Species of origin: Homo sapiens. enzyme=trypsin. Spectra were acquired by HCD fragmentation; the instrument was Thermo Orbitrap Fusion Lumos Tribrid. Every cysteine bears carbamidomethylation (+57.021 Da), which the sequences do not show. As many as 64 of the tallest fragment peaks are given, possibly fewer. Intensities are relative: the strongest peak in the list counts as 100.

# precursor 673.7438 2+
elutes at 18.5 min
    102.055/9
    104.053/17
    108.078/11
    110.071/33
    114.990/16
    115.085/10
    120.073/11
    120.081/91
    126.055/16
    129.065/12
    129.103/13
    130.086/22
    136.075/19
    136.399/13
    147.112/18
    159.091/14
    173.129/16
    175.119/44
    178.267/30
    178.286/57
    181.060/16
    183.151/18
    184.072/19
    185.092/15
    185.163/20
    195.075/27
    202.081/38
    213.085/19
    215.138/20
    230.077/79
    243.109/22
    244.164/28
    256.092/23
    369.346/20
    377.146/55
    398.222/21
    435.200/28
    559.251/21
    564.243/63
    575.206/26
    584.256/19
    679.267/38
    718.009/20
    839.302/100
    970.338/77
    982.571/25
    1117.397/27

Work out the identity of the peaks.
[(175.119, "y1"), (435.200, "y3"), (564.243, "y4"), (679.267, "y5"), (839.302, "y6"), (970.338, "y7"), (1117.397, "y8"), (230.077, "b2"), (377.146, "b3"), (202.081, "a2"), (102.055, "imm. E"), (104.053, "imm. M"), (120.081, "imm. F")]

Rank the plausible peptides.
NDFMCDEMER [99%]

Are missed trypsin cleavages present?
None were missed.

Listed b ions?
b2 and b3.